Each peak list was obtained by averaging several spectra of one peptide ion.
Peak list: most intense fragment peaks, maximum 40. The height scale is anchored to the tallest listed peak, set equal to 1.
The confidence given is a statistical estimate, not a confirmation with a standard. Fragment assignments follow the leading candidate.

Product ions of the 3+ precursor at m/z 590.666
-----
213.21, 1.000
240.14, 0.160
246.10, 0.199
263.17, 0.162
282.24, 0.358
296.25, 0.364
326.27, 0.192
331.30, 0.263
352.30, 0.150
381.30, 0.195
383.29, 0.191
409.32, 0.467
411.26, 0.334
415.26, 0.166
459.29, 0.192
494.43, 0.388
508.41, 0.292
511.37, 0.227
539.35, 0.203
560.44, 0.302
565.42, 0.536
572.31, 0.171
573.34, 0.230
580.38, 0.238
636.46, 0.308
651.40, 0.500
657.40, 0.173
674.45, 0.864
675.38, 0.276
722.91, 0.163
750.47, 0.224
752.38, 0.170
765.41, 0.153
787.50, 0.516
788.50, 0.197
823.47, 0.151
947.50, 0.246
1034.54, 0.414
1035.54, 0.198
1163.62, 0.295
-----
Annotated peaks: y3 (331.30), y4 (459.29), y5 (560.44), y6 (674.45), y7 (787.50), y8 (947.50), y9 (1034.54), y10 (1163.62), y13++ (722.91), b2 (213.21), b3 (326.27), b5 (494.43), b8 (823.47), y6-NH3 (657.40), y10-H2O++ (573.34), y6 M+1 (675.38), y7 M+1 (788.50), y9 M+1 (1035.54)
Suggested sequence: VLLPAIESC(+57.02)INTQALK, probability 99%
Mods: carbamidomethylation on C9
Molecular formula: C78H136N20O24S
Matched intensity: 51%
Protein: DNA-binding transcriptional dual regulator NagC (nagC, P0AF20)
Protein's organism: Escherichia coli
Order not shown by the fragments: V1-L2, P4-A5, A14-K16

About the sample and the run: The sample comes from Escherichia coli. Spectra were acquired by HCD fragmentation. Fragments were measured at unit resolution, so match them within 0.5 m/z.